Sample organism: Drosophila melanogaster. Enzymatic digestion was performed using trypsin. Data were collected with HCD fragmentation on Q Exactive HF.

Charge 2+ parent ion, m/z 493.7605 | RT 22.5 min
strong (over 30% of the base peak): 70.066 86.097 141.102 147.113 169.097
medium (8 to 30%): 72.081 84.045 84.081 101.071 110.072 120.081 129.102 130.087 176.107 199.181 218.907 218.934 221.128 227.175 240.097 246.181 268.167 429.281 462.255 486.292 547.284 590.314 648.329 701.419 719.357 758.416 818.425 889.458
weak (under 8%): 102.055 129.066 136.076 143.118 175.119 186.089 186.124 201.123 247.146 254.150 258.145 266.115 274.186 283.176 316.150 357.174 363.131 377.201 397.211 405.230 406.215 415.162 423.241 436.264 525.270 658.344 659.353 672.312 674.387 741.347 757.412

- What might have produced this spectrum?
  PAVEQSEVK
P(correct): 99%

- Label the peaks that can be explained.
  - 70.066: imm P
- 169.097: b2
- 141.102: a2
- 147.113: y1
- 129.102: y1-H2O
- 818.425: y7
- 72.081: imm V
- 889.458: y8
- 246.181: y2
- 130.087: y1-NH3
- 719.357: y6
- 84.081: imm K-NH3
- 84.045: imm E-H2O
- 268.167: b3
- 590.314: y5
- 101.071: imm Q
- 462.255: y4
- 102.055: imm E
- 397.211: b4
- 316.150: SEV internal
- 525.270: b5
- 741.347: b7
- 357.174: VEQ internal

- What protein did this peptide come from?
  Muscle-specific protein 300 kDa (Msp300, M9MRD1), residues 2156 to 2164.

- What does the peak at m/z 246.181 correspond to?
  m/z 246.181 is assigned as y2, that is, the last 2 residues (VK), charge 1+.

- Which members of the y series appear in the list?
  y1, y2, y4, y5, y6, y7 and y8.